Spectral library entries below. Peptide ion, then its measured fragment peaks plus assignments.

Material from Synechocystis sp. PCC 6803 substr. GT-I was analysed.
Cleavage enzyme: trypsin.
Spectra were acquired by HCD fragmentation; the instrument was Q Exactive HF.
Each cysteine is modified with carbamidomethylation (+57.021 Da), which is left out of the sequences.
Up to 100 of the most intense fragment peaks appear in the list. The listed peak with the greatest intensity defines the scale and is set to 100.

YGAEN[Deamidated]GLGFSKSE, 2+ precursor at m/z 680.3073
101.07	5	internal-GA-CO
102.06	5	Imm-E
119.05	2	?
120.08	6	Imm-F
129.07	8	internal-GA
129.10	32	?
130.05	1	y1-H2O
136.08	100	Imm-Y
148.06	9	y1
148.08	6	?
155.08	3	?
171.11	2	internal-GL
173.09	7	internal-AE-CO
175.12	1	?
187.14	1	?
193.10	12	a2
198.12	5	internal-SK-H2O
200.10	5	?
201.09	14	internal-AE
209.63	12	?
209.64	4	?
216.13	26	internal-SK
217.08	6	y2-H2O
221.09	86	b2
235.09	19	y2
244.17	1	?
247.11	8	?
258.11	9	internal-GAE
264.13	1	a3
286.14	1	internal-N[Deamidated]GL
287.10	2	?
292.13	47	b3
303.18	5	?
304.19	3	?
316.11	1	internal-AEN[Deamidated]
343.16	1	internal-N[Deamidated]GLG
351.17	1	?
358.14	1	?
363.18	13	y3
369.18	4	?
373.14	2	internal-GAEN[Deamidated]
376.15	2	?
384.70	1	?
393.18	8	a4
397.17	2	?
402.21	1	?
405.21	1	internal-LGFS
420.22	5	internal-GFSK
421.17	12	b4
432.21	2	y4-H2O
434.24	1	?
450.22	27	y4
454.19	4	?
462.24	4	?
489.24	2	?
490.23	3	?
507.25	4	?
525.23	2	?
531.26	1	?
533.31	2	?
534.75	2	y10^2
536.20	3	b5
549.27	1	?
559.25	3	?
560.28	1	?
571.27	1	?
575.21	1	b6-H2O
577.26	4	?
590.33	2	?
597.29	8	y5
601.26	1	?
624.82	2	?
636.30	2	y6-H2O
654.25	1	?
654.31	28	y6
661.29	1	?
671.80	1	parent-NH3^2
672.36	1	?
677.36	2	?
678.31	2	a7
688.29	2	b7-H2O
705.36	4	?
706.30	1	b7
745.32	1	b8-H2O
767.39	7	y7
792.39	4	?
824.42	21	y8
834.40	2	?
892.39	2	b9-H2O
903.42	1	?
921.43	7	y9-H2O
939.44	44	y9
992.47	1	?
1050.48	8	y10-H2O
1063.55	2	?
1068.48	13	y10
1139.52	8	y11
1178.54	2	y12-H2O
1196.54	19	y12
Conf.: 0.99

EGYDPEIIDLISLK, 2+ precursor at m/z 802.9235
120.08	7	?
129.10	13	y1-H2O
136.08	100	Imm-Y
147.11	12	y1
169.06	10	b2-H2O
175.12	14	?
183.15	13	?
185.17	35	?
187.07	17	b2
197.13	4	?
199.11	10	?
201.12	8	?
210.03	9	?
211.14	9	?
213.16	23	?
226.12	4	?
227.10	40	?
228.13	11	?
237.12	8	?
241.15	8	?
260.20	6	y2
269.15	17	?
270.18	8	?
279.10	15	?
284.20	8	?
296.20	7	internal-LIS-H2O
304.13	35	?
314.21	10	internal-LIS
322.14	7	a3
327.20	7	?
331.21	9	?
332.12	32	b3-H2O
340.19	24	internal-PEI
342.13	13	internal-DPE
347.23	24	y3
350.13	8	b3
393.21	9	?
401.15	18	?
419.16	4	?
447.15	19	b4-H2O
454.30	6	?
455.21	8	internal-DPEI
460.31	10	y4
461.24	8	?
465.16	15	b4
467.21	12	?
485.23	20	?
508.24	9	?
560.31	6	?
561.84	4	y10-H2O^2
568.02	4	?
568.30	13	internal-PEIID
570.85	41	y10^2
573.40	15	y5
600.38	28	?
605.37	10	?
610.34	11	?
613.71	7	?
620.86	9	?
627.38	15	?
642.06	6	?
658.35	13	?
673.39	7	?
681.38	12	internal-PEIIDL
682.72	7	?
688.37	6	?
688.42	19	y6
713.47	15	?
733.37	9	?
740.47	6	?
784.99	4	?
785.50	12	?
793.99	11	?
794.49	14	?
795.00	16	?
796.41	8	?
811.51	7	?
828.43	9	?
842.51	10	?
889.46	9	?
914.59	34	y8
923.54	9	?
940.55	10	?
945.49	14	?
967.51	20	?
971.55	18	?
1027.02	15	?
1043.64	12	y9
1049.03	12	?
1055.58	19	?
1063.57	7	?
1077.54	25	?
1099.56	24	?
1140.69	99	y10
1154.64	18	?
1181.69	25	?
1225.68	20	?
1240.71	8	?
1255.72	17	y11
1324.74	7	?
Conf.: 0.99

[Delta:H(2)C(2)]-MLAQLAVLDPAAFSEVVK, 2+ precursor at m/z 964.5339
136.08	2	?
147.11	2	y1
158.06	1	b1
200.10	8	internal-AQ
214.16	2	internal-QL-CO
240.13	2	internal-PAA
242.15	5	internal-QL
243.15	31	a2
246.18	2	y2
271.15	49	b2
313.19	11	internal-LAQ
316.15	2	internal-SEV
328.19	2	internal-VLD
339.20	2	?
342.18	27	b3
345.25	2	y3
355.16	2	internal-DPAA
359.21	19	?
384.22	5	internal-AQLA
395.10	5	?
442.25	13	a4
451.17	1	?
470.24	91	b4
474.23	1	internal-PAAFS
474.29	1	y4
508.21	2	?
533.09	2	?
540.29	1	?
555.33	8	a5
561.33	11	y5
567.31	2	?
576.11	2	?
583.33	100	b5
589.26	2	?
603.28	2	internal-PAAFSE
637.34	2	b6-NH3
654.36	57	b6
655.13	1	?
668.80	2	?
682.96	3	?
683.02	3	?
695.33	1	?
700.29	3	?
702.35	8	?
708.39	9	y6
732.45	2	?
743.21	1	?
753.44	12	b7
765.57	2	?
769.39	2	?
774.36	1	?
779.43	5	y7
782.58	2	?
785.42	2	?
795.99	1	?
801.41	6	?
803.94	2	?
804.27	2	?
812.88	1	?
817.38	5	?
818.90	2	?
822.51	2	?
823.14	2	?
827.51	2	?
828.74	2	?
831.39	5	?
843.14	2	?
848.93	2	?
861.64	2	?
879.55	2	?
880.36	2	?
885.54	2	?
902.96	2	?
916.44	2	?
930.46	5	?
932.46	2	?
932.58	2	?
934.98	2	?
935.91	2	?
939.79	2	?
943.59	3	?
944.80	3	?
947.14	2	?
947.52	82	y9
962.72	2	?
962.85	2	?
1000.39	2	?
1029.52	3	?
1046.52	2	?
1062.55	41	y10
1100.56	2	?
1149.88	1	?
1175.63	54	y11
1254.28	1	?
1274.70	35	y12
1345.74	49	y13
1458.82	16	y14
1570.84	3	?
1586.87	2	y15
1657.91	7	y16
Conf.: 0.90